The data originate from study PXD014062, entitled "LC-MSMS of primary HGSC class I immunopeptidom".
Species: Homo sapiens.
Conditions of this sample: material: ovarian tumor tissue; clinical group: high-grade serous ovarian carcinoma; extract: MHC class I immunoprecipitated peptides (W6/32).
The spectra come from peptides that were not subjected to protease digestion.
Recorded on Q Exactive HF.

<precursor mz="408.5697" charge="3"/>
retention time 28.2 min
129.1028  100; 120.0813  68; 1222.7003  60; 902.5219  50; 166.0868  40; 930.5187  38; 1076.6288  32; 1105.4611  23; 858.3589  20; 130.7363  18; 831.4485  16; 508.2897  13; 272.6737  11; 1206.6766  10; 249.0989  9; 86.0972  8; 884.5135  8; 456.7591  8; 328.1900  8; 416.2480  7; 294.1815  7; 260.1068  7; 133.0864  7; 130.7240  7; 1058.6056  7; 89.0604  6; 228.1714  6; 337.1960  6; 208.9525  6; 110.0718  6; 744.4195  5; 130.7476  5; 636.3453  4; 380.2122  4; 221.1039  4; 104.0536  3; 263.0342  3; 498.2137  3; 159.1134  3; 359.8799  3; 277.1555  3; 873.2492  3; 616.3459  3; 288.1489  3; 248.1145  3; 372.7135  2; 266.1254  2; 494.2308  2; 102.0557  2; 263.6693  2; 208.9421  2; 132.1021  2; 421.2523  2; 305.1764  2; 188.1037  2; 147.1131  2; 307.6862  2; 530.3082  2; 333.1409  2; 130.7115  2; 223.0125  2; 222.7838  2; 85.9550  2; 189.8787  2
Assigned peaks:
ion	m/z
imm(E)	102.06
imm(M)	104.05
imm(F)	120.08
y1	166.09
b4-H2O²⁺	263.67
b4²⁺	272.67
y2-NH3	277.16
b2	288.15
y2	294.18
b5-H2O²⁺	328.19
b5²⁺	337.20
b6²⁺	372.71
b3	416.25
b8-H2O²⁺	456.76
b6	744.42
b7	831.45
a8	902.52
b8	930.52
b9	1058.61
First choice: RMKKEASVKF - 0.99
Modifications: none; Calculated mass: 1222.6856 Da; Explained intensity: 41%; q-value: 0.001; Species: Homo sapiens; Precursor neutral mass: 1222.687 Da; Order not shown by the fragments: R1-M2